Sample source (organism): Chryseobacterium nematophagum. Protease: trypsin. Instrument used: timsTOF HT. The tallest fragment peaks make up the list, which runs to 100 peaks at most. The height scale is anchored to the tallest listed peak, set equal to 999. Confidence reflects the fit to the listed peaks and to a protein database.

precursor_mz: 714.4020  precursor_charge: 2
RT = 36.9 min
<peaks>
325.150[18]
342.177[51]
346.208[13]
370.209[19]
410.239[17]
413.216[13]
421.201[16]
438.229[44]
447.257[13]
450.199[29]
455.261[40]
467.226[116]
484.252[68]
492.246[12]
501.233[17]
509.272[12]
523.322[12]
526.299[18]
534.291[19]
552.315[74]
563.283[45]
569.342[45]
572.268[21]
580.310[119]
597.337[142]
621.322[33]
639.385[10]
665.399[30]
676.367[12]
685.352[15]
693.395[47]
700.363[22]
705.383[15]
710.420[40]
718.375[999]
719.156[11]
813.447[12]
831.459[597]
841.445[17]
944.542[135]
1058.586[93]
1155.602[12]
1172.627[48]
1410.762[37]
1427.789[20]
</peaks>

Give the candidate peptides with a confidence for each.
{"AALNNIIPSSTGAAK": "99%"}

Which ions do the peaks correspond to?
346.208 -> y4, 447.257 -> y5, 534.291 -> y6, 621.322 -> y7, 718.375 -> y8, 831.459 -> y9, 944.542 -> y10, 1058.586 -> y11, 1172.627 -> y12, 370.209 -> b4, 484.252 -> b5, 597.337 -> b6, 710.420 -> b7, 700.363 -> y8-H2O, 813.447 -> y9-H2O, 1155.602 -> y12-NH3, 467.226 -> b5-NH3, 580.310 -> b6-NH3, 693.395 -> b7-NH3, 569.342 -> a6, 1427.789 -> precursor, 342.177 -> int(LNN), 413.216 -> int(ALNN), 455.261 -> int(LNNI), 501.233 -> int(PSSTGA)

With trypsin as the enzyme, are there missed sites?
Missed sites: 0.